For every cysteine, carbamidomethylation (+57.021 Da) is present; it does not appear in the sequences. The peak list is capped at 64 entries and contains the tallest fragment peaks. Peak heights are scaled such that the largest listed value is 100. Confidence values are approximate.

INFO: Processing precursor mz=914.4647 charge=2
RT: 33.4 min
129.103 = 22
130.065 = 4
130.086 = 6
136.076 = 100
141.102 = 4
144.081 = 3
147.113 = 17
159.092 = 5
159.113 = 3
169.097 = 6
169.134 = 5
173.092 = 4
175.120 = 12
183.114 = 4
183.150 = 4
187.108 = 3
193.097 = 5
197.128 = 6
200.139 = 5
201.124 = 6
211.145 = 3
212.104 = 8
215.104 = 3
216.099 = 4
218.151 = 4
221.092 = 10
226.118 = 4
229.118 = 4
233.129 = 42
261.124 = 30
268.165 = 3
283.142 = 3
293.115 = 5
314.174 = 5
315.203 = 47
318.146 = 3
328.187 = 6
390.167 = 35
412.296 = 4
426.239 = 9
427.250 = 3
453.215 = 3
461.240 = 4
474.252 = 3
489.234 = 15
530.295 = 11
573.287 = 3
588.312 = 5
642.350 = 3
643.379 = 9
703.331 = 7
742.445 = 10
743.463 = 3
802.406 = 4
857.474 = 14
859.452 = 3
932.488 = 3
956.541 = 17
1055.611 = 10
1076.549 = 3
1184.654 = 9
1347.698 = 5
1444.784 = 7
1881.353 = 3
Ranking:
1) YGYPYEVVDVLSQPAK [very high]
PTMs: none
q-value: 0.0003
Neutral mass: 1826.915 Da
Order not fixed by the main ion series: Y1-G2, Y3-Y5, S12-Q13
Fragment assignments:
129.10 → y1-H2O
130.09 → y1-NH3
136.08 → immonium Y
141.10 → internal-PA-CO
147.11 → y1
169.10 → internal-PA
187.11 → internal-VD-CO
193.10 → a2
200.14 → y2-H2O
201.12 → y2-NH3
215.10 → internal-VD
216.10 → internal-SQ
218.15 → y2
221.09 → b2
226.12 → internal-QP
229.12 → internal-EV
233.13 → internal-YP-CO
261.12 → internal-YP
293.12 → internal-YE
314.17 → internal-VVD
315.20 → y3
318.15 → internal-GYP
328.19 → internal-EVV
390.17 → internal-PYE
426.24 → y4-NH3
489.23 → internal-PYEV
530.30 → y5
643.38 → y6
703.33 → internal-PYEVVD
742.45 → y7
857.47 → y8
956.54 → y9
1055.61 → y10
1184.65 → y11

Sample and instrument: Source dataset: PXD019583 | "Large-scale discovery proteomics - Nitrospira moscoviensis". This one is from Nitrospira moscoviensis. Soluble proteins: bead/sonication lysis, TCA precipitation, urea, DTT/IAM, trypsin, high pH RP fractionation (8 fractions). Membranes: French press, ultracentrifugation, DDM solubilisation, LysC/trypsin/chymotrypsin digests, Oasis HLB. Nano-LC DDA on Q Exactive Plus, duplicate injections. Digested with trypsin.